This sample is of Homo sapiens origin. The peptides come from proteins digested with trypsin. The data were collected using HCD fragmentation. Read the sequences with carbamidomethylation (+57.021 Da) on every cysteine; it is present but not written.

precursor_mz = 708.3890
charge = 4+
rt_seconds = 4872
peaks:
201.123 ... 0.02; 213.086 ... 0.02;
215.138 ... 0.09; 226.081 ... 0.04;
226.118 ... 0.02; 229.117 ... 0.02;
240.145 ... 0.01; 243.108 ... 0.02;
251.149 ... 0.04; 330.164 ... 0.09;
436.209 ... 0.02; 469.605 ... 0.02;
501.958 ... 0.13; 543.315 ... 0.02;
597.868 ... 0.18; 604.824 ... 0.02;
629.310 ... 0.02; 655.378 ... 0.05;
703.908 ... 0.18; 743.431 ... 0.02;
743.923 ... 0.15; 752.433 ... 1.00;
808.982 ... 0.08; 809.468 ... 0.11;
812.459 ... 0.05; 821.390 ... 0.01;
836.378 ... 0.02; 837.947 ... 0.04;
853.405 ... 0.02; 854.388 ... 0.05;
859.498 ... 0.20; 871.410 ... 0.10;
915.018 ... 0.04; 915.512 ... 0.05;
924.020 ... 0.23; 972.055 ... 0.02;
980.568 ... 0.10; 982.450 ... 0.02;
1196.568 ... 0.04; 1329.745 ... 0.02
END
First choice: TLDLGENQLETLPPDLLRGPLQLER (almost certain)
Calculated mass: 2829.5236 Da
Explained intensity: 89%
Precursor neutral mass: 2829.527 Da
Assigned peaks:
- 812.459: y7
- 597.868: y10++
- 655.378: y11++
- 703.908: y12++
- 469.605: y12+++
- 752.433: y13++
- 501.958: y13+++
- 808.982: y14++
- 859.498: y15++
- 924.020: y16++
- 980.568: y17++
- 215.138: b2
- 330.164: b3
- 629.310: b6
- 871.410: b8
- 743.431: y13-H2O++
- 743.923: y13-NH3++
- 915.018: y16-H2O++
- 915.512: y16-NH3++
- 972.055: y17-NH3++
- 853.405: b8-H2O
- 854.388: b8-NH3
- 1196.568: b11-H2O
- 201.123: internal-LD-CO
- 213.086: internal-PD
- 229.117: internal-LD
- 243.108: internal-NQ